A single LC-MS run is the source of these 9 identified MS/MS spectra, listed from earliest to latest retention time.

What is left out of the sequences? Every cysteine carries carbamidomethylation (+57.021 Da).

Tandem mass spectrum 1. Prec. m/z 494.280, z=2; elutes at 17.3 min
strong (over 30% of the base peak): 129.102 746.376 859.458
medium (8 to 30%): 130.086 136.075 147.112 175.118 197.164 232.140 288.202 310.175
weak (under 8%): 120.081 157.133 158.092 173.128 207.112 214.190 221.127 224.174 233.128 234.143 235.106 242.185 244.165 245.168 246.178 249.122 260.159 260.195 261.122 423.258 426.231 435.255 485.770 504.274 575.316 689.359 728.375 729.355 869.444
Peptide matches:
* KIGNASELR - very high
Mods: none
Formula: C41H74N14O14
Source protein: Serine/threonine-protein kinase 17B (Stk17b, Q8BG48)
Protein positions: 185-193
Residues the ladder does not order: S6-E7
Assignments: y_1 at 175.118; y_2 at 288.202; y_4 at 504.274; y_5 at 575.316; y_6 at 689.359; y_7 at 746.376; y_8 at 859.458; b_2 at 242.185; y_1-17 at 158.092; y_7-17 at 729.355; b_2-18 at 224.174; a_2 at 214.190; parent-17^2 at 485.770

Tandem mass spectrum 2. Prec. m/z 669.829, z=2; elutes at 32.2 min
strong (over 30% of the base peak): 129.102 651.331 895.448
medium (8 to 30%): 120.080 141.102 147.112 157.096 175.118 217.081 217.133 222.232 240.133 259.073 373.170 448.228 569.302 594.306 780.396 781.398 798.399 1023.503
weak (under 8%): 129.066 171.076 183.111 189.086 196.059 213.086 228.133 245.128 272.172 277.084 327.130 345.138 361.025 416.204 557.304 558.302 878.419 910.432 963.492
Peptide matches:
* TDVGAPFGPQGHR - very high
Mods: none
Formula: C58H87N19O18
Source protein: B-cell CLL/lymphoma 9 protein (Bcl9, Q9D219)
Protein positions: 424-436
Residues the ladder does not order: T1-D2, P9-H12
Assignments: y_1 at 175.118; y_5 at 594.306; y_6 at 651.331; y_7 at 798.399; y_8 at 895.448; y_8^2 at 448.228; y_10 at 1023.503; b_2 at 217.081; b_4 at 373.170; y_8-17 at 878.419; a_2 at 189.086; internal-GA at 129.066; internal-VG-28 at 129.102; internal-VG at 157.096; internal-PF-28 at 217.133; internal-VGA at 228.133; internal-PF at 245.128; F immonium at 120.080

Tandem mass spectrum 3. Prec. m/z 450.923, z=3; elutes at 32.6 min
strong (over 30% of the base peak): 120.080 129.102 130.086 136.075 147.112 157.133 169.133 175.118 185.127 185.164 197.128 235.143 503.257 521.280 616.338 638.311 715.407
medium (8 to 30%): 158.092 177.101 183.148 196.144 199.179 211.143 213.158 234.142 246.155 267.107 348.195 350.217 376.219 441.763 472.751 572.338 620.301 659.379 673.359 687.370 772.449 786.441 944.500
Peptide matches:
* LPVPPVKEDTQK - high
Mods: none
Formula: C61H103N15O19
Source protein: MKI67 FHA domain-interacting nucleolar phosphoprotein (Nifk, Q91VE6)
Protein positions: 287-298
Residues the ladder does not order: L1-P2, P5-D9, T10-Q11
Assignments: y_1 at 147.112; y_3 at 376.219; y_8 at 944.500; y_8^2 at 472.751; y_9^2 at 521.280; b_2 at 211.143; y_1-18 at 129.102; y_1-17 at 130.086; a_2 at 183.148

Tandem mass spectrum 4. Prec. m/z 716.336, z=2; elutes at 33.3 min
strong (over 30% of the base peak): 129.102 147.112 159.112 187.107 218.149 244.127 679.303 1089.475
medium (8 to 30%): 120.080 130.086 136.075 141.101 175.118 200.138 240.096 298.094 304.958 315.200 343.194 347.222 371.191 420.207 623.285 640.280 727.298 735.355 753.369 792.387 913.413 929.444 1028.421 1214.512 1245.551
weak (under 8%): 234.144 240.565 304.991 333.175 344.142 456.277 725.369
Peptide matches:
* SVGVCHLCVSDAK - very high
Mods: only the fixed ones
Formula: C58H98N18O20S2
Source protein: A-kinase anchor protein 13 (Akap13, E9Q394)
Protein positions: 722-734
Residues the ladder does not order: S1-V2, C8-V9
Assignments: y_1 at 147.112; y_2 at 218.149; y_3 at 333.175; y_4 at 420.207; y_6 at 679.303; y_7 at 792.387; y_8 at 929.444; y_9 at 1089.475; y_11^2 at 623.285; b_2 at 187.107; b_3 at 244.127; b_4 at 343.194; b_6 at 640.280; b_7 at 753.369; b_11 at 1214.512; y_1-18 at 129.102; y_1-17 at 130.086; y_2-18 at 200.138; b_7-18 at 735.355; a_2 at 159.112; a_4 at 315.200; a_7 at 725.369; internal-CH at 298.094

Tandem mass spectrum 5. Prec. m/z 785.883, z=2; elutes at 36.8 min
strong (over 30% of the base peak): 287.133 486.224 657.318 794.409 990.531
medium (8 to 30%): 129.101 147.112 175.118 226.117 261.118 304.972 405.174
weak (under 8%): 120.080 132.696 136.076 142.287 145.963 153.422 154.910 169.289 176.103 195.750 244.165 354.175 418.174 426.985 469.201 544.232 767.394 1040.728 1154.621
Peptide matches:
* TGQMYPVPANHLDK - high
Mods: none
Formula: C69H107N19O21S
Source protein: DNA replication ATP-dependent helicase/nuclease DNA2 (Dna2, Q6ZQJ5)
Protein positions: 339-352
Residues the ladder does not order: T1-Q3, P6-V7, P8-D13
Assignments: y_1 at 147.112; y_7 at 794.409; y_9 at 990.531; b_3 at 287.133; b_4 at 418.174; y_1-18 at 129.101; Y immonium at 136.076

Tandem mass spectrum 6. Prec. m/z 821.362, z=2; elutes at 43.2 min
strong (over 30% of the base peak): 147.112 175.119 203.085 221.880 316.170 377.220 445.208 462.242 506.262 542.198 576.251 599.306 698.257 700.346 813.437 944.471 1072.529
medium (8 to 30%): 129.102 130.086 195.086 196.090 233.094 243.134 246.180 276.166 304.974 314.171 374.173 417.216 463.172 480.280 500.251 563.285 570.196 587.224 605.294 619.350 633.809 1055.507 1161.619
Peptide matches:
* MEDGHQMLTHWTR - very high
Mods: none
Formula: C69H104N22O21S2
Source protein: Transformation/transcription domain-associated protein (Trrap, Q80YV3)
Protein positions: 635-647
Residues the ladder does not order: M1-D3
Assignments: y_1 at 175.119; y_2 at 276.166; y_3 at 462.242; y_4 at 599.306; y_5 at 700.346; y_6 at 813.437; y_7 at 944.471; y_8 at 1072.529; y_9^2 at 605.294; y_10^2 at 633.809; b_5 at 570.196; b_6 at 698.257; y_8-17 at 1055.507; b_8-17^2 at 463.172; a_2 at 233.094; a_5 at 542.198; internal-GH at 195.086

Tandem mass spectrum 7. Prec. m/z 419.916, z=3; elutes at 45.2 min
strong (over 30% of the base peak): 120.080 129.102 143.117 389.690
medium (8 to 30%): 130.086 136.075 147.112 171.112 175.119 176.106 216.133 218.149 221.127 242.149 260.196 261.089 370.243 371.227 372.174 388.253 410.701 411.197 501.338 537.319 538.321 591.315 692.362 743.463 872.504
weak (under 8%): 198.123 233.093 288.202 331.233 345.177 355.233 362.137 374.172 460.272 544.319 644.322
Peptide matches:
* GLSKEEIIQLK - very high
Mods: none
Formula: C56H100N14O18
Source protein: Transcription factor MafG (Mafg, O54790)
Protein positions: 43-53
Residues the ladder does not order: G1-L2, S3-K4
Assignments: y_1 at 147.112; y_2 at 260.196; y_3 at 388.253; y_4 at 501.338; y_6 at 743.463; y_7 at 872.504; y_9^2 at 544.319; b_2 at 171.112; b_6 at 644.322; y_1-18 at 129.102; y_1-17 at 130.086; y_3-18 at 370.243; y_3-17 at 371.227; a_2 at 143.117; internal-SKE at 345.177; internal-IIQ at 355.233; internal-EEI at 372.174
Likely co-fragmented peptide: FTMELAK (2+), giving y_2 at 218.149; y_3 at 331.233; y_4 at 460.272; y_5 at 591.315; y_6 at 692.362

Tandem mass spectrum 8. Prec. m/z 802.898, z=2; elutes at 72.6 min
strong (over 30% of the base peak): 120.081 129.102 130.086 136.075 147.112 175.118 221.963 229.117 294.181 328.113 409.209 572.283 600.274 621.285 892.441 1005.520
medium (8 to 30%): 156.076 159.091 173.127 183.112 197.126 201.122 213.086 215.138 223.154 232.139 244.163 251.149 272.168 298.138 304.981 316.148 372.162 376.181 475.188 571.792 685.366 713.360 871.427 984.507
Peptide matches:
* IDSFHITGLPDDFK - very high
Mods: none
Formula: C74H109N17O23
Source protein: Intermembrane lipid transfer protein VPS13A (Vps13a, Q5H8C4)
Protein positions: 536-549
Residues the ladder does not order: I1-D2, T7-G8, P10-D11
Assignments: y_1 at 147.112; y_2 at 294.181; y_3 at 409.209; y_5 at 621.285; y_8 at 892.441; y_9 at 1005.520; y_10^2 at 571.792; b_2 at 229.117; b_3 at 316.148; b_5 at 600.274; b_6 at 713.360; b_8 at 871.427; b_9 at 984.507; y_1-18 at 129.102; y_1-17 at 130.086; b_3-18 at 298.138; a_2 at 201.122; a_5 at 572.283; a_6 at 685.366; internal-IT-18 at 197.126; internal-PD at 213.086; internal-IT at 215.138; internal-HI-28 at 223.154; internal-HI at 251.149; internal-PDD at 328.113; internal-SFH at 372.162; F immonium at 120.081

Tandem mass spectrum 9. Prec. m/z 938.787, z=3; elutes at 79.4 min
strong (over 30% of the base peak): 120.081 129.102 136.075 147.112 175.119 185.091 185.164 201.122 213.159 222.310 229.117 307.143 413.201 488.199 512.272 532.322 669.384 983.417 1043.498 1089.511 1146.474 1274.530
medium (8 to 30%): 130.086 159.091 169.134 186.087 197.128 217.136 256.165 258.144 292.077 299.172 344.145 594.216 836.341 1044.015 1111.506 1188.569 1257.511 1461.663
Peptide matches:
* LDDSGIGAPSVEVLDSAVSAM(ox)DHPFLR - high
Mods: oxidation on M21
Formula: C121H192N32O43S
Source protein: Protein FAM221A (Fam221a, Q8C790)
Protein positions: 207-233
Residues the ladder does not order: L1-D2, S4-G5, I6-A8, P9-L14, D15-A17, S19-D22, P24-L26
Assignments: y_1 at 175.119; y_4 at 532.322; y_5 at 669.384; y_9 at 1089.511; y_10 at 1188.569; y_13 at 1461.663; y_19^2 at 1043.498; b_2 at 229.117; b_3 at 344.145; b_5 at 488.199; a_2 at 201.122; internal-SGI at 258.144; internal-GIGA at 299.172; internal-PSVE at 413.201; internal-PSVEV at 512.272; F immonium at 120.081

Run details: Species sampled: Mus musculus. Recorded for this sample: material: male germ cells; fraction: fraction 2. Enzyme used for proteolysis: trypsin. MS instrument: Q Exactive HF | fragmentation: HCD.